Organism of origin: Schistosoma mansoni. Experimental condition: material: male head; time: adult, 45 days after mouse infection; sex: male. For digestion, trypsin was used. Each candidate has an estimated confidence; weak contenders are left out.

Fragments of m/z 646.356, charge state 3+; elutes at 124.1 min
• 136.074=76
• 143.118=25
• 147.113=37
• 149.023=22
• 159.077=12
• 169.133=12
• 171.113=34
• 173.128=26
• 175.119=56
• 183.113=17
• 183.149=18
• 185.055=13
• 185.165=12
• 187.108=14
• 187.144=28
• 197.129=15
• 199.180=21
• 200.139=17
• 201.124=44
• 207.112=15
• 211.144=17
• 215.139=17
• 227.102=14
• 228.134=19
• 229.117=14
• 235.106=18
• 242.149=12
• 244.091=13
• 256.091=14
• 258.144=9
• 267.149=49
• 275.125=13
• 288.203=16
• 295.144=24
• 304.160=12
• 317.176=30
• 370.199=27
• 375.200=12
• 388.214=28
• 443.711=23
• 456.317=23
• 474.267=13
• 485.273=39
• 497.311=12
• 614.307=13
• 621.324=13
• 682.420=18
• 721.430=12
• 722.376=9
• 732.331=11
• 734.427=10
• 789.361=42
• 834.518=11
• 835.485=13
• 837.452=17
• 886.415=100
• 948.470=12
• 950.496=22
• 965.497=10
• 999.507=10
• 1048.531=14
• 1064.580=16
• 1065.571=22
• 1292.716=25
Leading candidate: VAAVSLGGSIHVFDVPPGSK
ID confidence: high, 90%
Close rivals: none in contention
PTMs: none
Molecular formula: C88H141N23O26
Explained intensity: 13%
Protein match: WD-repeat protein, putative (A0A3Q0KHR2)
Organism: Schistosoma mansoni
Precursor neutral mass: 1936.046 Da
Assigned peaks: 143.118: a2 | 147.113: y1 | 171.113: b2 | 242.149: b3 | 388.214: y4 | 485.273: y5